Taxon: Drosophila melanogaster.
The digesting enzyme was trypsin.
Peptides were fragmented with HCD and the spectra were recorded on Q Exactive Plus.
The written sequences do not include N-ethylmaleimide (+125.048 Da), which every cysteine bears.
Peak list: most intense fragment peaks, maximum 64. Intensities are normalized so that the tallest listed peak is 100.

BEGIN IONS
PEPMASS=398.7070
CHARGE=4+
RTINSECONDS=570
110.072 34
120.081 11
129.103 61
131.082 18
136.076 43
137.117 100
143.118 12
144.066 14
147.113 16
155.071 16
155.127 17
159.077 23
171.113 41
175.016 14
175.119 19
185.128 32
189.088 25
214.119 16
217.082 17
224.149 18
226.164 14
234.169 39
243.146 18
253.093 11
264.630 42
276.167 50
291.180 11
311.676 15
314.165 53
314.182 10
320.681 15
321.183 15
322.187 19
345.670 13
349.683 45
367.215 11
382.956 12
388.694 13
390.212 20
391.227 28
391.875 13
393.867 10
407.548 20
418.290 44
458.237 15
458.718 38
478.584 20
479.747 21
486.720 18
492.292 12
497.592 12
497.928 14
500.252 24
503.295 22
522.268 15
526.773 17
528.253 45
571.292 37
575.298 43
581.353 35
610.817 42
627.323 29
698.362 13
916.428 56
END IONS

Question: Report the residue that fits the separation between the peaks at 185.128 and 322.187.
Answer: A gap of 137.059 fits histidine (H), residue mass 137.059.

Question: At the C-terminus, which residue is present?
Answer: Arginine, R.

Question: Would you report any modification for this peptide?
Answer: Yes, as follows: a heavy SILAC label on K8 and a heavy SILAC label on R16.

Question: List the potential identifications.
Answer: TGGGVAPK[Label:13C(6)15N(2)]PESSGHHR[Label:13C(6)15N(4)]
Estimated probability: 99%
Next best: n/a

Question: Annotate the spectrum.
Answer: 110.072: immonium H | 131.082: a2 | 159.077: b2 | 185.128: y1 | 214.119: int GGV | 322.187: y2 | 345.670: y6++ | 407.548: y11+++ | 458.718: y8++ | 478.584: y14+++ | 497.592: y15+++ | 497.928: y15+++ M+1 | 522.268: b7-H2O | 526.773: y9++ | 575.298: y10++ | 610.817: y11++ | 916.428: y8

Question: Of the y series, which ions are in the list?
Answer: y1, y2, y6, y8, y9, y10, y11, y14 and y15.

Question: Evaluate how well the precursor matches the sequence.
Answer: The m/z calculates to 398.7068, so the error is +0.5 ppm.